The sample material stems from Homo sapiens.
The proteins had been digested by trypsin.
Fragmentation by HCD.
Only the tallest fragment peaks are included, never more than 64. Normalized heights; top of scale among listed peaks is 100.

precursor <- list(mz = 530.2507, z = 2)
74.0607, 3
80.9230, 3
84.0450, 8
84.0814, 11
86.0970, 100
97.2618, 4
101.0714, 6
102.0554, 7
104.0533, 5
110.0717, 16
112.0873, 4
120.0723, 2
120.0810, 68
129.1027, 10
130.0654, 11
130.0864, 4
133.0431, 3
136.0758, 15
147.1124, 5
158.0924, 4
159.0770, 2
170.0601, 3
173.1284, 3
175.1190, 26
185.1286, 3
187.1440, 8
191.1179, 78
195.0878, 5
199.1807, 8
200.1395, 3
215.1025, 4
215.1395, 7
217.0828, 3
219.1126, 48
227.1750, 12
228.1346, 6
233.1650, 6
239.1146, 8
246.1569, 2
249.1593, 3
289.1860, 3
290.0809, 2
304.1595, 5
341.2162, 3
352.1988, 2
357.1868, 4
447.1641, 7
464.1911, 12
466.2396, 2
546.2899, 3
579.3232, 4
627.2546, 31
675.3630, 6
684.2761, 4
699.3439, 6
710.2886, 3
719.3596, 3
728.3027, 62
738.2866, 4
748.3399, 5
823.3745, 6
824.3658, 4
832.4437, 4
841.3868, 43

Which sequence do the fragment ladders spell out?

With a charge of 2+, the precursor at m/z 530.2507 amounts to 1058.487 Da as a neutral molecule.

y ladder, read from the C-terminal end, beginning with water plus a proton (19.018):
y1 175.1190: +156.1012 = R
y2 304.1595: +129.0405 = E
y3 464.1911: +160.0316 = C(+57.02)
y4 627.2546: +163.0635 = Y
y5 728.3027: +101.0481 = T
y6 841.3868: +113.0841 = L/I
MH+ minus the last y ion: 218.11 = possibly A + F (order not shown)

Combined: [218.11 Da]LTYC[Carbamidomethyl]ER. These steps give only the mass of each gap. L is written for L/I.

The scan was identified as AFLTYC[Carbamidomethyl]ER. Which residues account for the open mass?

218.11 Da is AF, whose residues add up to 218.106.
Calculated mass 1058.486 Da; observed 1058.487 Da.

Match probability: 0.99
What each peak is: {"y1": 175.12, "y2": 304.16, "y3": 464.19, "y4": 627.25, "y5": 728.30, "y6": 841.39, "b2": 219.11, "y1-NH3": 158.09, "y3-NH3": 447.16, "y5-H2O": 710.29, "y6-H2O": 823.37, "y6-NH3": 824.37, "a2": 191.12, "int. LT-CO": 187.14, "int. LT": 215.14, "int. C[Carbamidomethyl]E": 290.08, "immonium T": 74.06, "immonium E-H2O": 84.05, "immonium L/I": 86.10, "immonium E": 102.06, "immonium R-NH3": 112.09, "immonium F": 120.08, "immonium C(cam)": 133.04, "immonium Y": 136.08}